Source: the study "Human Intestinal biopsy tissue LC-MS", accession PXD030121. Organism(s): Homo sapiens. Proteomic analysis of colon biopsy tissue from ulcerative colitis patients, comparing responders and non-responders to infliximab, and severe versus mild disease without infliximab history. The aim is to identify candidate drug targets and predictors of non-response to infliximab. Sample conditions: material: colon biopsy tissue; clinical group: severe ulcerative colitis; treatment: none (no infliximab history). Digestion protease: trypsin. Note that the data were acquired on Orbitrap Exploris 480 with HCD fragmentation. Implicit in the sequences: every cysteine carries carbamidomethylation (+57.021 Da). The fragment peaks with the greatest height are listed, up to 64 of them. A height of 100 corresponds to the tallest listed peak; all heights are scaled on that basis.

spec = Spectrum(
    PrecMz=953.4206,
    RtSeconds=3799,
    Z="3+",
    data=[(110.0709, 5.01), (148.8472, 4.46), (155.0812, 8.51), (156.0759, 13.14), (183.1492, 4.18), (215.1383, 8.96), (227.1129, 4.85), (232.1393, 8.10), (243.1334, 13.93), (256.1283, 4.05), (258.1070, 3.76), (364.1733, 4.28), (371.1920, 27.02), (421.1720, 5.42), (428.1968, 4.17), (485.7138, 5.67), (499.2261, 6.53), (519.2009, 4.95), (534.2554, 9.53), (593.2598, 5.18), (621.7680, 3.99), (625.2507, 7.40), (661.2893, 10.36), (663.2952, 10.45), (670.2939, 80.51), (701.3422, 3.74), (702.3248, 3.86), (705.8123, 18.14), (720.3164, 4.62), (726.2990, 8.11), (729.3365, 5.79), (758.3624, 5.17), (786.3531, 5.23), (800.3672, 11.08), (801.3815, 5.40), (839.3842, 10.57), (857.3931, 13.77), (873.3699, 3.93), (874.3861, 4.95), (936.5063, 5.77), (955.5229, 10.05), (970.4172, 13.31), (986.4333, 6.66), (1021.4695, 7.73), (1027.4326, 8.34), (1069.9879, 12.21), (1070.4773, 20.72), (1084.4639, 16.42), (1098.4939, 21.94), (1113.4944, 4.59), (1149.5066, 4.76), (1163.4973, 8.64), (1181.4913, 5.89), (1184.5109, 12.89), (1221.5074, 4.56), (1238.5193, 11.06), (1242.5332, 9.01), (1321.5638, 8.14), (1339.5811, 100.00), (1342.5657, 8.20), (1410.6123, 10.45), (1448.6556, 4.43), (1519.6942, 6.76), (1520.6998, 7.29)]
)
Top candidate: LEQYEGPGFCGPLAPGTGGPFTTCHAH - 0.99
Mods: only the fixed ones
Cleavages seen: 22 of 26
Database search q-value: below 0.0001
Species: Homo sapiens
Neutral mass: 2857.240 Da
Termini: one end was not made by the enzyme
Residues whose order the peaks leave open: L1-E2, P7-G8, P12-L13, T23-C24
Peak labels: imm. H at 110.0709; internal GP at 155.0812; y1 at 156.0759; a2 at 215.1383; y2 at 227.1129; b2 at 243.1334; internal PGT at 256.1283; internal EQ at 258.1070; y3 at 364.1733; b3 at 371.1920; internal EQY at 421.1720; internal CGPL at 428.1968; y8++ at 485.7138; internal PGFCG at 519.2009; b4 at 534.2554; y11++ at 593.2598; y12++ at 621.7680; y5 at 625.2507; y13-H2O++ at 661.2893; b5 at 663.2952; y13++ at 670.2939; y14++ at 705.8123; b6 at 720.3164; y6 at 726.2990; y17++ at 839.3842; y7 at 873.3699; b8 at 874.3861; y8 at 970.4172; b9 at 1021.4695; y9 at 1027.4326; y21++ at 1069.9879; y10 at 1084.4639; y22++ at 1098.4939; b10-H2O at 1163.4973; b10 at 1181.4913; b11-NH3 at 1221.5074; b11 at 1238.5193; y12 at 1242.5332; y13-H2O at 1321.5638; y13 at 1339.5811; y14 at 1410.6123; b13 at 1448.6556; b14 at 1519.6942; b14 isotope at 1520.6998